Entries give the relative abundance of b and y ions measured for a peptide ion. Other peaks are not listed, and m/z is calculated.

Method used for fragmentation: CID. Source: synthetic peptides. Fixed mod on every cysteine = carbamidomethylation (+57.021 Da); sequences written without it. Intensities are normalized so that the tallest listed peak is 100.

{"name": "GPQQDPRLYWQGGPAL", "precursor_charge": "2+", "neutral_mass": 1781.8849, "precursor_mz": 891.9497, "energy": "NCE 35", "mz_array": [1257.674,826.402,526.226,1369.665,1055.527,1241.606,1483.708,728.373,863.439,742.357,1372.701,1426.686,414.235,542.293,779.379,790.884,300.192,685.336,713.847,357.213,411.199,1004.520,283.140,814.913,1500.759,1628.818,621.307,629.341,686.854], "intensity_array": [100,71,28,25,23,21,13,11,11,7,7,7,6,6,6,6,5,5,4,3,3,3,2,2,2,2,1,1,1], "assignment": ["y11","b15(2+)","b5","b11","b9","b10","b13","y7","y15(2+)","b13(2+)","y12","b12","y5","y6","b7","b14(2+)","y3","b11(2+)","b12(2+)","y4","b4","y9","b3","y14(2+)","y13","y14","b10(2+)","y11(2+)","y12(2+)"]}

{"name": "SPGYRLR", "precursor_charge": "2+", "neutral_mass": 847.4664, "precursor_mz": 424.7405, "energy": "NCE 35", "mz_array": [332.698,381.224,175.119,674.362,561.278,288.203,664.389,185.092,607.367,242.114,304.187,444.304,337.685,405.177], "intensity_array": [100,98,45,39,23,20,18,14,14,7,7,5,4,4], "assignment": ["y5(2+)","y6(2+)","y1","b6","b5","y2","y5","b2","y4","b3","y4(2+)","y3","b6(2+)","b4"]}

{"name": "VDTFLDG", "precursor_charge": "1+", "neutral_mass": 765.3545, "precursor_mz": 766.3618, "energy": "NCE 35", "mz_array": [691.330,576.303,463.219,552.266,451.219,667.293,316.150,304.150], "intensity_array": [100,93,14,10,6,5,3,1], "assignment": ["b6","b5","b4","y5","y4","y6","b3","y3"]}

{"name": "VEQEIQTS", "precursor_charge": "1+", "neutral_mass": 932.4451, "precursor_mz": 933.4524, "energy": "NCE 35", "mz_array": [828.410,599.304,727.362,486.219,705.341,357.177,448.240,577.283,335.156], "intensity_array": [100,83,74,16,11,5,2,2,1], "assignment": ["b7","b5","b6","b4","y6","b3","y4","y5","y3"]}

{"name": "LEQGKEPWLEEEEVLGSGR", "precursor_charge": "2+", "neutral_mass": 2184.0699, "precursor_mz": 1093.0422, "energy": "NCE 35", "mz_array": [1500.733,1629.776,685.352,971.979,975.474,1104.517,1217.601,907.950,717.389,846.432,489.278,556.309,588.346,879.439,1210.610,1403.680,1809.891,376.194,968.484,1081.568,1696.807,750.870,1036.500,1339.653,1468.695,1597.738,1814.892,371.193,428.214,1757.870], "intensity_array": [100,24,22,11,10,10,10,9,5,5,4,4,4,4,4,4,4,3,3,3,3,2,2,2,2,2,2,1,1,1], "assignment": ["y13","y14","b6","y17(2+)","y9","y10","y11","y16(2+)","y7","y8","y5","b5","y6","y15(2+)","b10","y12","b15","y4","b8","b9","b14","y13(2+)","y18(2+)","b11","b12","b13","y16","b3","b4","y15"]}

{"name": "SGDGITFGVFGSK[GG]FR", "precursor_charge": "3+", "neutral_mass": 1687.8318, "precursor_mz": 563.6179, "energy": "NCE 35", "mz_array": [630.330,715.383,772.896,579.806,428.227,430.193,686.872,506.272,708.379,855.447,260.088,354.693,801.407,322.187,834.399,317.109,531.241,651.357,477.761,678.309,684.333,735.331,326.182,1011.537], "intensity_array": [100,20,19,15,14,14,14,10,10,8,6,5,5,4,4,3,3,3,2,2,2,2,1,1], "assignment": ["y10(2+)","y12(2+)","y13(2+)","y9(2+)","y6(2+)","b5","y11(2+)","y8(2+)","y5","y6","b3","y5(2+)","y14(2+)","y2","b9","b4","b6","y4","y7(2+)","b7","b13(2+)","b8","y4(2+)","y8"]}

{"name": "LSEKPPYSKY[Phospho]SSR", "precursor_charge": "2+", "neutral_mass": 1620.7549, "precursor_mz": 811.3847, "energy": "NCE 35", "mz_array": [1164.509,582.758,646.805,1067.456,754.843,711.327,720.308,970.403,458.261,534.232,330.166,555.314,592.213,637.297,349.183,1030.557], "intensity_array": [100,25,22,13,7,6,6,6,5,5,3,3,3,2,1,1], "assignment": ["y9","y9(2+)","y10(2+)","y8","y12(2+)","y11(2+)","y5","y7","b4","y8(2+)","b3","b5","y4","b10(2+)","y3","b9"]}

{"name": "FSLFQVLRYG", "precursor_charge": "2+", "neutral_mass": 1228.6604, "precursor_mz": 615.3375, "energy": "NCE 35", "mz_array": [991.572,496.290,395.204,607.356,508.288,735.415,577.821,239.103,835.471,882.483,722.387,541.803,995.567,498.287,495.260,623.319,348.192,235.108,304.182,441.745,1082.599], "intensity_array": [100,75,63,59,50,41,35,31,30,25,18,16,13,11,10,6,5,3,2,2,1], "assignment": ["b8","b8(2+)","y3","y5","y4","y6","b9(2+)","y2","b7","y7","b6","y9(2+)","y8","y8(2+)","b4","b5","b3","b2","y5(2+)","y7(2+)","y9"]}

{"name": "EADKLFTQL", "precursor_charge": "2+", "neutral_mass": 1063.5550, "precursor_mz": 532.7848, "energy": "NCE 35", "mz_array": [467.237,403.208,468.263,361.208,432.745,805.409,933.468,508.277,444.209,260.160,621.361,201.087,375.231,704.361,864.483,279.150,316.114,352.684,557.293,749.456,935.520], "intensity_array": [100,62,48,18,13,13,12,11,8,7,7,6,5,5,4,3,3,2,2,2,2], "assignment": ["b8(2+)","b7(2+)","y8(2+)","y3","y7(2+)","b7","b8","y4","b4","y2","y5","b2","y6(2+)","b6","y7","b5(2+)","b3","b6(2+)","b5","y6","y8"]}

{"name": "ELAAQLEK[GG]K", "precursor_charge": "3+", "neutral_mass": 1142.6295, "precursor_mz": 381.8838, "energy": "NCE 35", "mz_array": [451.259,415.740,316.192,259.650,389.251,147.113,195.129,518.293,631.377,243.134,901.510,513.267], "intensity_array": [100,83,73,14,6,5,5,5,4,3,2,1], "assignment": ["y7(2+)","y6(2+)","y4(2+)","y3(2+)","y2","y1","y2(2+)","y3","y4","b2","y7","b5"]}

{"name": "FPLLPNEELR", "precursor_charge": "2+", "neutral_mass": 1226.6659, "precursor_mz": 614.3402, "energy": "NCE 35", "mz_array": [757.384,540.806,471.297,870.468,983.552,358.213,288.203,379.196,940.477,245.128,660.331,435.738], "intensity_array": [100,23,22,19,15,14,7,6,6,5,2,1], "assignment": ["y6","y9(2+)","b4","y7","y8","b3","y2","y6(2+)","b8","b2","y5","y7(2+)"]}